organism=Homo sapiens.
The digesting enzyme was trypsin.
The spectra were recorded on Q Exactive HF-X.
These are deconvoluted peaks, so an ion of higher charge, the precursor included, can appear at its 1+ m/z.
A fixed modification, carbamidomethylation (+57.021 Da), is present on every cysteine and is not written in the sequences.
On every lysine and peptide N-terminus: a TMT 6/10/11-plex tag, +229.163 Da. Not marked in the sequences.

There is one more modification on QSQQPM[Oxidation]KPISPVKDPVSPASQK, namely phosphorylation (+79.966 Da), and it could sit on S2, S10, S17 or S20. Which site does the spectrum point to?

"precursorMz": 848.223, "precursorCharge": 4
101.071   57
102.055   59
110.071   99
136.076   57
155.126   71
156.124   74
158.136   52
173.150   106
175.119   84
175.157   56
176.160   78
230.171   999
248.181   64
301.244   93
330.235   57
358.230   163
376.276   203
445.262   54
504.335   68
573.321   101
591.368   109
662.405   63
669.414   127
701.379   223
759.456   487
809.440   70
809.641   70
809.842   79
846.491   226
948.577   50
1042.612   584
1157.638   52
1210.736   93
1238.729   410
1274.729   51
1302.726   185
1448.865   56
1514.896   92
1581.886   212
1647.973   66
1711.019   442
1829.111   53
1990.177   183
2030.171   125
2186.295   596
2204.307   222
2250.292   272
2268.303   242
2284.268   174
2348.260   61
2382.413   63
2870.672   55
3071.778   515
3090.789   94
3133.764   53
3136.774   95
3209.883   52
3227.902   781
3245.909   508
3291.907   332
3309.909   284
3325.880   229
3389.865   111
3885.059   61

The signal assigned to y6 at 846.491, y8 at 1042.612 and y12 at 1711.019 is compatible with S10 and not with S17. Localization to S10 is in line with b3 at 573.321, b4 at 701.379 and b7 at 1302.726; localization to S2 is not. Modification at S10 explains y5 at 759.456, y8 at 1042.612 and y12 at 1711.019; modification at S20 does not. QSQQPM[Oxidation]KPIS[Phospho]PVKDPVSPASQK, modified at S10.

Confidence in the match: confident, 99%
What each peak is: 376.276 -> y1 +K; 504.335 -> y2 +Q; 591.368 -> y3 +S; 662.405 -> y4 +A; 759.456 -> y5 +P; 846.491 -> y6 +S; 1042.612 -> y8 +PV; 1157.638 -> y9 +D; 1514.896 -> y10 +K; 1711.019 -> y12 +PV; 358.230 -> b1 +Q; 445.262 -> b2 +S; 573.321 -> b3 +Q; 701.379 -> b4 +Q; 1302.726 -> b7 +PM[Oxidation]K; 2348.260 -> b14; 1990.177 -> y15-98; 1238.729 -> b7-64; 1448.865 -> b9-64; 1581.886 -> b10-98; 2250.292 -> b14-98; 2284.268 -> b14-64; 330.235 -> a1; 1274.729 -> a7; 3389.865 -> parent; 669.414 -> internal PVKD; 101.071 -> imm. Q; 230.171 -> intact tag